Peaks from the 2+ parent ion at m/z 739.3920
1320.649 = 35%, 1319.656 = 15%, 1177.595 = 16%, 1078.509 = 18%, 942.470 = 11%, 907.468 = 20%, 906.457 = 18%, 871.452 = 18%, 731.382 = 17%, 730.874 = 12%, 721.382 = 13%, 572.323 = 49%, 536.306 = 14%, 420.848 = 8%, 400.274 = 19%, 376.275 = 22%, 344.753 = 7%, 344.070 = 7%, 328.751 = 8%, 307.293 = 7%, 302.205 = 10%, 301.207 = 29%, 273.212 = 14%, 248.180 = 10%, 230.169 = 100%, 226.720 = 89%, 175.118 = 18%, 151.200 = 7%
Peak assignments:
- y1, 376.275
- y2, 536.306
- y4, 721.382
- y6, 906.457
- y8, 1078.509
- y9, 1177.595
- b1, 301.207
- b2, 400.274
- b4, 572.323
- b7, 871.452
- b8, 942.470
- a1, 273.212
- precursor-NH3++, 730.874
- tag ion, 230.169
- b1 isotope, 302.205
- precursor-NH3++ isotope, 731.382
- y6 isotope, 907.468
Hits:
* [TMT6plex]-AVGDANNAC[Carbamidomethyl]K[TMT6plex] 0.99
Molecular formula: C55[13C]8H106N16[15N]2O20S; Calculated monoisotopic mass: 1476.7761 Da; Mass error: -4.5 ppm; Bonds covered: 7 of 9; Neutral mass: 1476.769 Da; Peptide ends: one end was not made by the enzyme

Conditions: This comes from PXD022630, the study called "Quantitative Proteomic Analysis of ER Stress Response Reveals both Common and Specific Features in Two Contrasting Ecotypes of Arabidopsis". Biological source: Arabidopsis thaliana. Sample conditions: material: whole seedlings. The proteins had been digested by trypsin. These are HCD spectra acquired on Q Exactive.